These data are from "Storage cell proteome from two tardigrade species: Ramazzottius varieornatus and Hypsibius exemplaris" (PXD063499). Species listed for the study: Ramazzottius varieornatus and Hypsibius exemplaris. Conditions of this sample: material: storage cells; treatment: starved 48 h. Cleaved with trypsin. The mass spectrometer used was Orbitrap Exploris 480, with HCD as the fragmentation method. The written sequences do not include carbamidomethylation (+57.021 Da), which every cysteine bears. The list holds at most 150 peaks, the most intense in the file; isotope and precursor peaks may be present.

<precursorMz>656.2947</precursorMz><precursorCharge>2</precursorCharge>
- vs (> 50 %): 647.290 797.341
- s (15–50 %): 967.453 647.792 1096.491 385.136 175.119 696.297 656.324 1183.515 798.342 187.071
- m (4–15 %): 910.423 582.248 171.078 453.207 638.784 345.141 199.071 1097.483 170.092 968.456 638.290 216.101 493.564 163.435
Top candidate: QSEGLTNEYDR (0.99)
Molecular formula: C53H82N16O23
Precursor error: +0.7 ppm
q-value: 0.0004
Source protein: Endoplasmic reticulum transmembrane protein (BV898_01786, A0A1W0XA20)
Position in protein: 275-285
Species: Hypsibius exemplaris
Precursor neutral mass: 1310.575 Da
Peak assignments:
| m/z | ion |
|---|---|
| 647.29 | precursor-H2O++ |
| 797.34 | y6 |
| 967.45 | y8 |
| 647.79 | precursor-H2O++ isotope |
| 1096.49 | y9 |
| 385.14 | b4-NH3 |
| 175.12 | y1 |
| 696.30 | y5 |
| 1183.52 | y10 |
| 798.34 | y6 isotope |
| 187.07 | int EG |
| 910.42 | y7 |
| 582.25 | y4 |
| 453.21 | y3 |
| 345.14 | b3 |
| 199.07 | b2-NH3 |
| 968.46 | y8 isotope |
| 216.10 | b2 |